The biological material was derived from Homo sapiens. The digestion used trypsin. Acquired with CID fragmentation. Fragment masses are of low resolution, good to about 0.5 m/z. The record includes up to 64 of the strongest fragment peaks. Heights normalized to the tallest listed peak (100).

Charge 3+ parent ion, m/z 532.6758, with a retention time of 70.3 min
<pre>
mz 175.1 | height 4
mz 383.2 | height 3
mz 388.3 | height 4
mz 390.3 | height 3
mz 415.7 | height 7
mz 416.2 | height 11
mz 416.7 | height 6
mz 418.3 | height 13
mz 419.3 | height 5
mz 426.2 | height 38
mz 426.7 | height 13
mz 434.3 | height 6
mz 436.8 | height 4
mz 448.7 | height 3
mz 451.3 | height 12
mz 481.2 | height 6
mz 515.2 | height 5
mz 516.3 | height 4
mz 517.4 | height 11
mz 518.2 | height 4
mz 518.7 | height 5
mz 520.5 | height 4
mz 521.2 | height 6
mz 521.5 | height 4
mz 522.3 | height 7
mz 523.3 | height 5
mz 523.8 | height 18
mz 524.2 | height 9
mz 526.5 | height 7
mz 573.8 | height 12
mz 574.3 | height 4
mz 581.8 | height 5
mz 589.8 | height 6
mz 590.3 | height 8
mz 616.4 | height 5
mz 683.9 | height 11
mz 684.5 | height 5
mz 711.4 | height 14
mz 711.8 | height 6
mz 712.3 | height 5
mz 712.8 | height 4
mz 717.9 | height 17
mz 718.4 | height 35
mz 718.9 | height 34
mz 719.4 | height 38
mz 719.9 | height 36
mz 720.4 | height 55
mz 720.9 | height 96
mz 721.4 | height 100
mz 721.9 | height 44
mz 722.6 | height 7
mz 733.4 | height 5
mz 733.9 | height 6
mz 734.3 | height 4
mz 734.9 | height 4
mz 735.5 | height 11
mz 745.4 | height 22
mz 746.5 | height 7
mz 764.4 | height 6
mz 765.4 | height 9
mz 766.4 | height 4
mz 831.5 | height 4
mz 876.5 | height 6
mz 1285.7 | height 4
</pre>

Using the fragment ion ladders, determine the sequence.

A neutral mass of 1595.006 Da follows from the precursor at m/z 532.6758 with charge 3+.

b-ion series, N-terminus onward, starting at 1.007 (a proton):
b1 418.3: +417.3 = L/I with the terminal +304.21
b2 517.4: +99.1 = V
b3 616.4: +99.0 = V
b4 745.4: +129.0 = E
b5 876.5: +131.1 = M
The whole peptide (MH+ - H2O) lies 701.5 above the last b ion, matching a stretch that the mass alone does not identify

Sequence with mass gaps: (tmtpro)-LVVEM<gap 701.5>. Each L may be isoleucine.

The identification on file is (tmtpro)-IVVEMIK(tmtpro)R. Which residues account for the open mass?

701.5 Da is IK(tmtpro)R, whose residues add up to 701.487.
The whole peptide comes to 1595.009 Da, against 1595.006 measured.

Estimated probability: 99%
Peak annotations:
- 720.4: y(3)
- 426.2: y(4)++
- 745.4: b(4)
- 711.4: b(7)++
- 418.3: b(1)
- 517.4: b(2)
- 746.5: b(4) M+1
- 589.8: y(7)++
- 876.5: b(5)
- 419.3: b(1) M+1
- 616.4: b(3)
- 175.1: y(1)
- 390.3: a(1)